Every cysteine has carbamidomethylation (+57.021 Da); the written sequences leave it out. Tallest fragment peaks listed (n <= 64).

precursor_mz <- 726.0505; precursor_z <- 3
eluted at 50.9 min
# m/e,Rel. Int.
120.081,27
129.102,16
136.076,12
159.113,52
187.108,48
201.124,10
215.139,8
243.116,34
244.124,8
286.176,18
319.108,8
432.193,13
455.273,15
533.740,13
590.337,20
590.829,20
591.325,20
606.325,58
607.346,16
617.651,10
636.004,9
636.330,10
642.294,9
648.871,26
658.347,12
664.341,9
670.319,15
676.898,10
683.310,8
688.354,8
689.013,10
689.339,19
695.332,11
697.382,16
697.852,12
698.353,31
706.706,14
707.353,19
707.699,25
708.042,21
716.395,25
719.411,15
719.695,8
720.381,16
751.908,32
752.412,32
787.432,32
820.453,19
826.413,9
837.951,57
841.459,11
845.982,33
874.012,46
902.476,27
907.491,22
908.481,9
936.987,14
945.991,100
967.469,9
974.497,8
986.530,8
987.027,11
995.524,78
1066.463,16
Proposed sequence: SVVSETAATCSVLRLLEQGR
Assignment confidence: 90%
Modified residues: only the fixed ones
Theoretical neutral mass: 2175.1318 Da
Mass error: -1.0 ppm
Explained intensity: 41%
Neutral mass: 2175.130 Da
Residues whose order the peaks leave open: S1-V2, T9-R20
Identified fragments:
* 159.113 = a2
* 187.108 = b2
* 286.176 = b3
* 716.395 = y12++
* 720.381 = precursor-NH3+++
* 751.908 = y13++
* 752.412 = y13++ 13C
* 787.432 = y14++
* 837.951 = y15++
* 902.476 = y16++
* 936.987 = y17-H2O++
* 945.991 = y17++
* 986.530 = y18-H2O++
* 987.027 = y18-H2O++ 13C
* 995.524 = y18++

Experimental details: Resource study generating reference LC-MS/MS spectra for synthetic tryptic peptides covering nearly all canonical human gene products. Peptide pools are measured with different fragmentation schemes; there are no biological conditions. The sample: run type: standard. Peptides were fragmented with HCD. No biological sample was used; the peptides were synthesised.